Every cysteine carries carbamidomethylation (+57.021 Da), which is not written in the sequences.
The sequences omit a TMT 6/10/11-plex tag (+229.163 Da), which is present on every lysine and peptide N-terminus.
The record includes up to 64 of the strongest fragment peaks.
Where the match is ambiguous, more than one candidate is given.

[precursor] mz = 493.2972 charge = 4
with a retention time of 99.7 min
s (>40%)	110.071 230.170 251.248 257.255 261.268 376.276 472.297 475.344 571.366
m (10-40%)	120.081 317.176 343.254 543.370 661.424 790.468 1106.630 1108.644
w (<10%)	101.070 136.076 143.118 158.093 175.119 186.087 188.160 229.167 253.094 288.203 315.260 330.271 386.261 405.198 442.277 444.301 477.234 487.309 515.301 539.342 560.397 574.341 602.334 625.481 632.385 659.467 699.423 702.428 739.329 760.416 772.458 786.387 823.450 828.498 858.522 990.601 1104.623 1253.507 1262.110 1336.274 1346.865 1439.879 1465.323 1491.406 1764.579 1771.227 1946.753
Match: LEVHDKEWVK, probability 99%
PTMs: only the fixed ones
Calculated monoisotopic mass: 1969.1605 Da
Mass error: -0.4 ppm
Bonds covered: 8 of 9
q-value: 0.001
Fragment ions:
110.07,immonium H
230.17,cleaved tag
253.09,internal-HD
315.26,a1
343.25,b1
376.28,y1
444.30,a2
472.30,b2
475.34,y2
487.31,internal-KE
543.37,a3
571.37,b3
602.33,internal-DKE
661.42,y3
772.46,y4-H2O
790.47,y4
823.45,b5

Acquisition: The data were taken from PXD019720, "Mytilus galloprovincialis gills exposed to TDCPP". The sample derives from Mytilus galloprovincialis. Recorded for this sample: run type: fraction series; material: gills; mixed conditions: control, solvent control (acetone) and TDCPP 10 µg/L at 7 and 28 days; extract: high pH reversed-phase peptide fraction; fraction: fraction 5. The protease here was trypsin. The mass spectrometer used for acquisition was LTQ Orbitrap Elite.